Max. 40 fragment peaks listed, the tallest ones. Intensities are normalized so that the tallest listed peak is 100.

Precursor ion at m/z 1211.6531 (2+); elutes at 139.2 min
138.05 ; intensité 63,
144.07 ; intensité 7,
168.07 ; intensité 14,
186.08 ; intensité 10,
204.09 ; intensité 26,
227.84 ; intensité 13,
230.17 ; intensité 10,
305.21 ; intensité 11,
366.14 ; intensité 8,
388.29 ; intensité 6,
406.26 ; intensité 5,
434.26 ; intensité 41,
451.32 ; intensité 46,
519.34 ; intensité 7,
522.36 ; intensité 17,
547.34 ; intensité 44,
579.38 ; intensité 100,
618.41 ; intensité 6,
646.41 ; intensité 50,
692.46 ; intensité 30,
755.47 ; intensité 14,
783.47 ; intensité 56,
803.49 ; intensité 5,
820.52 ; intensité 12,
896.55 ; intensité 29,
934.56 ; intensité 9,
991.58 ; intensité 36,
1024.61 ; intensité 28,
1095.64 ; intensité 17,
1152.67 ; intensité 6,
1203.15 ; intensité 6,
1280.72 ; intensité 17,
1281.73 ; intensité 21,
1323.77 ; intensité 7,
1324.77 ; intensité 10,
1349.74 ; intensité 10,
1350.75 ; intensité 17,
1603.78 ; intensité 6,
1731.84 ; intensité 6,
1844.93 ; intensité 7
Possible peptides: {"(+304.21)-EIVHLQAGQC(+47.98)GNQIGAK(+304.21)": 0.65, "(+304.21)-EIVHIQAGQC(+47.98)GNQIGAK(+304.21)": 0.25}
Leucine and isoleucine cannot be told apart here.
Peak identities (top candidate):
whole tag 305.21
a1 406.26
b1 434.26
y1 451.32
a2 519.34
y2 522.36
b2 547.34
y3 579.38
a3 618.41
b3 646.41
y4 692.46
a4 755.47
b4 783.47
y5-NH3 803.49
y5 820.52
b5 896.55
y6 934.56
y7 991.58
b6 1024.61
b7 1095.64
b8 1152.67
b9 1280.72
b9 M+1 1281.73

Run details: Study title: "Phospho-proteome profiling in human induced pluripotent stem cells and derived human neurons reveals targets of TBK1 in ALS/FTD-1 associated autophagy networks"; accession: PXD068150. The sample comes from Homo sapiens. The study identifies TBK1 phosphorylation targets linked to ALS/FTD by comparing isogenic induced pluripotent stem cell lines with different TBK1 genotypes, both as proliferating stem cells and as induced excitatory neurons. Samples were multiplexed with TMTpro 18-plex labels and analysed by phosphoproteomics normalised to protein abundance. Proteolysis was carried out with trypsin. Which fragmentation method? HCD.